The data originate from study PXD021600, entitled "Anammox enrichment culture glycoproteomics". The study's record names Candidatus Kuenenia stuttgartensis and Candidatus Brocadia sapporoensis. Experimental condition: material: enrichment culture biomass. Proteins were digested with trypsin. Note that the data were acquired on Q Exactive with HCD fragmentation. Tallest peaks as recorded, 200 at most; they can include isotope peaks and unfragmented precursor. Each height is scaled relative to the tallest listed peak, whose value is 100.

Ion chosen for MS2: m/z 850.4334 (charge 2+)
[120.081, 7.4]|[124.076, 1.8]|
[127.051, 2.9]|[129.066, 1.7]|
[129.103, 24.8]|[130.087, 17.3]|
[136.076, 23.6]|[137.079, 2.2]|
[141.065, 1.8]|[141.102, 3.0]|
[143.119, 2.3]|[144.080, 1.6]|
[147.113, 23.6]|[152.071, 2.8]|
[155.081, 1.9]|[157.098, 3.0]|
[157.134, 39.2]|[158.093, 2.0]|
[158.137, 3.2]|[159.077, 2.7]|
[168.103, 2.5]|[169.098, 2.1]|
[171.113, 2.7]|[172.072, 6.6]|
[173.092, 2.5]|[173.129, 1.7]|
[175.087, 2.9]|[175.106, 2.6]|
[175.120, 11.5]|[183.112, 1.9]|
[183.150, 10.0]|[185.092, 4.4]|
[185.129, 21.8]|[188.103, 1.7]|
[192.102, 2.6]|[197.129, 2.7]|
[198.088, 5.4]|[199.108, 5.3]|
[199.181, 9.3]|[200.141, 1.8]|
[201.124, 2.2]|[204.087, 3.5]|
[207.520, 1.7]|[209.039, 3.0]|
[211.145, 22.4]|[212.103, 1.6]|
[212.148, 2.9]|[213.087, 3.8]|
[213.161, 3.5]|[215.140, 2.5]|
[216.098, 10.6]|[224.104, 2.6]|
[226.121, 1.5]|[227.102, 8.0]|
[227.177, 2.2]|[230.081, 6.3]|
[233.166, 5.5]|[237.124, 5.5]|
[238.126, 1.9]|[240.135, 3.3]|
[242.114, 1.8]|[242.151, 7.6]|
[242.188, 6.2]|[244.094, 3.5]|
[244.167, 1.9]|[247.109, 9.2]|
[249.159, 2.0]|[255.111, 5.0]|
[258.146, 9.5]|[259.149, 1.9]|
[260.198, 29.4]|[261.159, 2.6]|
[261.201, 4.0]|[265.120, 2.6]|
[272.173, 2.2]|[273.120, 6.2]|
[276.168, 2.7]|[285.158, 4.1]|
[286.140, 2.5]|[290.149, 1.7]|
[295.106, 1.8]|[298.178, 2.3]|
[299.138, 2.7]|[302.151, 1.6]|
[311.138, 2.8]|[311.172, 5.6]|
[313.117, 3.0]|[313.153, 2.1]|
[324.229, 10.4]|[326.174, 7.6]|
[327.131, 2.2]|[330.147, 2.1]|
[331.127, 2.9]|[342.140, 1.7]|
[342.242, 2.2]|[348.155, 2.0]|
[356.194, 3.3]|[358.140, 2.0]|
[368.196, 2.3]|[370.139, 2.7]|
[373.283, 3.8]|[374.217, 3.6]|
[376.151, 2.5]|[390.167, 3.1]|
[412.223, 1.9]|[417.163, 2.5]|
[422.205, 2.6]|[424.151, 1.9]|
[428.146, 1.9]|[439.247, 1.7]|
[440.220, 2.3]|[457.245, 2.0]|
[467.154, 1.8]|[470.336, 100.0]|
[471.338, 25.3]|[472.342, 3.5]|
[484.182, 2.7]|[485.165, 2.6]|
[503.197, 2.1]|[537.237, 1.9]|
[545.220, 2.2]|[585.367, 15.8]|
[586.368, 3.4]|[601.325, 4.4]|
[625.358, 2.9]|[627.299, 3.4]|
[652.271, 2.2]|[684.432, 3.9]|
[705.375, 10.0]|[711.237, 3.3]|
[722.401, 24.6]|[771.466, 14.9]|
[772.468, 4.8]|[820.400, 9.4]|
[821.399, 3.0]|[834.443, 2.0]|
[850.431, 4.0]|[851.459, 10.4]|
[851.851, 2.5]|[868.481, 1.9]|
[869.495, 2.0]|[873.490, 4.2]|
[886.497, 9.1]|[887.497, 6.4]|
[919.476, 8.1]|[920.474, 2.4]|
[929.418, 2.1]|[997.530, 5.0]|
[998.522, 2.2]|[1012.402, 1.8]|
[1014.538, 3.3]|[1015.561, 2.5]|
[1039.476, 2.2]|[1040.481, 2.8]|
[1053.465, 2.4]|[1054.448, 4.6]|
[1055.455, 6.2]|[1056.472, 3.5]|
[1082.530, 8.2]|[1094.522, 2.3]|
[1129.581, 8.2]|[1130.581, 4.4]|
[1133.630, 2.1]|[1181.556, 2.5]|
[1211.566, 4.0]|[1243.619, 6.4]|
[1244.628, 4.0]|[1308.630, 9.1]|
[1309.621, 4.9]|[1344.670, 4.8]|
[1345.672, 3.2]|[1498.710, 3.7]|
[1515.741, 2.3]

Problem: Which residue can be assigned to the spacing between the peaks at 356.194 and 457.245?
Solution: Spacing 101.051 -> threonine (T), residue mass 101.048.

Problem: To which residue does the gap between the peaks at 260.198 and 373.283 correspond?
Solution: gap=113.085; residue=leucine or isoleucine (L/I); residue mass=113.084

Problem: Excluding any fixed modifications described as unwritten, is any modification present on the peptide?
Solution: Modifications to report: none.

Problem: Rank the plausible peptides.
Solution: ALGNTNDQDSVDPLIK
Posterior probability: 99%

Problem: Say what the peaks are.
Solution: 129.103 y1-H2O, 130.087 y1-NH3, 143.119 internal LG-CO, 147.113 y1, 157.134 a2, 158.137 a2+i, 171.113 internal LG, 172.072 internal GN, 183.150 internal PL-CO, 185.092 internal DP-CO, 185.129 b2, 188.103 internal NT-CO, 198.088 internal NT-H2O, 199.181 internal LI-CO, 211.145 internal PL, 212.148 internal PL+i, 213.087 internal DP, 216.098 internal NT, 227.177 internal LI, 242.151 b3, 242.188 y2-H2O, 244.094 internal DQ, 255.111 internal GNT-H2O, 260.198 y2, 261.201 y2+i, 273.120 internal GNT, 285.158 internal LGN, 313.117 internal TND-H2O, 324.229 internal PLI, 326.174 internal DPL, 331.127 internal TND, 356.194 b4, 358.140 internal NDQ, 373.283 y3, 417.163 internal DSVD, 440.220 b5-NH3, 457.245 b5, 470.336 y4, 471.338 y4+i, 472.342 y4+2i, 585.367 y5, 586.368 y5+i, 684.432 y6, 771.466 y7, 772.468 y7+i, 850.431 precursor^2, 868.481 y8-H2O, 886.497 y8, 887.497 y8+i, 997.530 y9-NH3, 1129.581 y10, 1130.581 y10+i, 1243.619 y11, 1244.628 y11+i, 1344.670 y12, 1345.672 y12+i, 1498.710 y14-NH3, 1515.741 y14

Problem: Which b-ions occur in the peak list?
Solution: b2, b3, b4 and b5.

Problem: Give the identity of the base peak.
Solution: m/z 470.336 represents y4, namely the last 4 residues (PLIK), charge 1+.

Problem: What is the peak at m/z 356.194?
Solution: Ion: b4. m/z: 356.194. Corresponds to the first 4 residues (ALGN), charge 1+.